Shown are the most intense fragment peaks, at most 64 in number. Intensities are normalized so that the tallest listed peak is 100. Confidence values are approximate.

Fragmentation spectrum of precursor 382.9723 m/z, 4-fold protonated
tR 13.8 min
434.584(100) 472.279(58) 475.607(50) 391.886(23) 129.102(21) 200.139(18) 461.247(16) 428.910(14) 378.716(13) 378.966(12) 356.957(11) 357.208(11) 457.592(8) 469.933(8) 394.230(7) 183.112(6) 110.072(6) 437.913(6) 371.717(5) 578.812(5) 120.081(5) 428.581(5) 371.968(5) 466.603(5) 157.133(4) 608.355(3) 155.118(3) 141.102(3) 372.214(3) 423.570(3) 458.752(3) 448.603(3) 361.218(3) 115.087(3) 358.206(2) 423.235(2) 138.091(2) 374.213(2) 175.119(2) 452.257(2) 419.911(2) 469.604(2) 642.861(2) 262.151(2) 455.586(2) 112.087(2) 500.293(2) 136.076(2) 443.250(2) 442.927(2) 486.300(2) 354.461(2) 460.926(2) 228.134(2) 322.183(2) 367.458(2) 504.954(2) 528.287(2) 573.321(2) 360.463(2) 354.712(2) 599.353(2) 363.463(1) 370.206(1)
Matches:
1. NLKTREGNVRVSR 99%
Molecular formula: C62H113N25O20
Theoretical neutral mass: 1527.8594 Da
Precursor error: +0.5 ppm
Termini: one end was not made by the enzyme
Order taken from the database: G7-R10
What each peak is: 112.087 -> imm(R-NH3), 175.119 -> y1+, 200.139 -> a2+, 228.134 -> b2+, 262.151 -> y2+, 354.461 -> y12++++, 354.712 -> y12++++ iso1, 357.208 -> y6-NH3++, 358.206 -> y9+++, 361.218 -> y3+, 371.717 -> b6++, 378.716 -> prec-NH3++++, 378.966 -> prec-NH3++++ iso1, 391.886 -> y10+++, 394.230 -> y7++, 434.584 -> y11+++, 452.257 -> b12+++, 458.752 -> y8++, 472.279 -> y12+++, 500.293 -> y4-NH3+, 528.287 -> y9-NH3++, 578.812 -> y10-NH3++, 642.861 -> y11-NH3++

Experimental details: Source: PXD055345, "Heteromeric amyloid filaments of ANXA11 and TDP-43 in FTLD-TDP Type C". The sample is from Homo sapiens. Experimental condition: material: prefrontal cortex, sarkosyl-insoluble filament extract; clinical group: FTLD-TDP type C; extract: sarkosyl-insoluble, chymotrypsin digest; fraction: 3. Cleaved with chymotrypsin. Spectra were acquired by HCD fragmentation; the instrument was Q Exactive Plus.